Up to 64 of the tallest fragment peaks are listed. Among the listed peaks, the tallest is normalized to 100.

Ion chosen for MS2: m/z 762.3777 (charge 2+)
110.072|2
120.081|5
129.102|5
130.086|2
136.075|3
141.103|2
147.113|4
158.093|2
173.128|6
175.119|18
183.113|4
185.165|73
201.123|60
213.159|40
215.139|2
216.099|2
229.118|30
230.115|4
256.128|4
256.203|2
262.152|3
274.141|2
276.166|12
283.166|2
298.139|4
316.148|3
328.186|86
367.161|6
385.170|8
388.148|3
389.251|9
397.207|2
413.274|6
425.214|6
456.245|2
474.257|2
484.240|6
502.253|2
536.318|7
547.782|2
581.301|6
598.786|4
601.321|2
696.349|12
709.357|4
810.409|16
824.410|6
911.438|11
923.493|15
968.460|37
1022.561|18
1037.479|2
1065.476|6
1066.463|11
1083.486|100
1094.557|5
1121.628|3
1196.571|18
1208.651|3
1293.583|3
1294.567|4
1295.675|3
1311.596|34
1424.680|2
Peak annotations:
175.119 y1 +R
276.166 y2 +T
389.251 y3 +L
536.318 y4 +F
696.349 y5 +C[Carbamidomethyl]
1083.486 y9
1196.571 y10 +I
598.786 y10^2
1311.596 y11 +D
1424.680 y12 +L
213.159 b2 +VL
328.186 b3 +D
158.093 y1-17
1065.476 y9-18
1066.463 y9-17
1293.583 y11-18
1294.567 y11-17
185.165 a2
215.139 internal LT
388.148 internal NGSE
456.245 internal LDIN
120.081 imm(F)
Proposed peptide: VLDINGSEC[Carbamidomethyl]FLTR - secure
Modified residues: carbamidomethylation on C9
Molecular formula: C65H106N18O22S
Precursor mass error: -2.7 ppm
Explained intensity: 59%
Protein match: Aminomethyltransferase (LOC100809241, I1MR41)
Protein's organism: Glycine max
Observed mass: 1522.741 Da
Order not fixed by the main ion series: N5-E8
Probable co-eluting peptide: DLSSVVLTQGVYSR, 2+, precursor 762.41. Ions: b2 229.118, y2 262.152, b3 316.148, y3 425.214, b5 502.253, y5 581.301, b6 601.321, y6 709.357, y7 810.409, y8 923.493, y9 1022.561, y10 1121.628

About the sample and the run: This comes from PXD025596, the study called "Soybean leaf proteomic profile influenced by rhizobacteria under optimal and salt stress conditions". The sample was obtained from Glycine max. The sample: material: leaf; setting: growth chamber, vermiculite; time: 28 days after planting. Digestion protease: trypsin. The instrument was Q Exactive HF.